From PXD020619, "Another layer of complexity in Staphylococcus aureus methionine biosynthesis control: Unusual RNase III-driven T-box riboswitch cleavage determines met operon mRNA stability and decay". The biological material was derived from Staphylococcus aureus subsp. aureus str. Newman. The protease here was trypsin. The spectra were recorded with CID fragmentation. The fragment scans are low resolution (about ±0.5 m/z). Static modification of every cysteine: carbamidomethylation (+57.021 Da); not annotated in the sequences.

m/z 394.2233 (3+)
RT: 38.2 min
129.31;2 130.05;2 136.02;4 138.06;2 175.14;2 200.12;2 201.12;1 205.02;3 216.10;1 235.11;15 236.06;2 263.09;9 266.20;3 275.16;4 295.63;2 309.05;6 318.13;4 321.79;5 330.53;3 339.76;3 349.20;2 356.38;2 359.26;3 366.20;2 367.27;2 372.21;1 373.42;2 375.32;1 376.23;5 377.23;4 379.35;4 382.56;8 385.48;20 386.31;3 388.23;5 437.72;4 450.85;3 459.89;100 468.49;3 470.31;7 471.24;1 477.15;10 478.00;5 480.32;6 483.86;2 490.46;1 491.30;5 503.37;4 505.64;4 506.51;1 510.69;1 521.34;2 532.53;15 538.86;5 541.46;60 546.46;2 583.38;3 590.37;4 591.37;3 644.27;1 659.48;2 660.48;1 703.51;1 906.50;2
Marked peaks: [(275.16, "y_2"), (503.37, "y_4"), (590.37, "y_5"), (459.89, "y_8^2"), (541.46, "y_9^2"), (263.09, "b_2"), (339.76, "b_6^2"), (532.53, "y_9-H2O^2"), (235.11, "a_2"), (136.02, "immonium Y")]
Possible peptides:
  VYSQISIDKK [almost certain, 99%]
Elemental formula: C53H89N13O17
Calculated mass: 1179.6499 Da
Precursor error: -1.6 ppm
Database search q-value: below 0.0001
Species: Staphylococcus aureus
Observed mass: 1179.648 Da
Order not shown by the fragments: S3-I5, I7-D8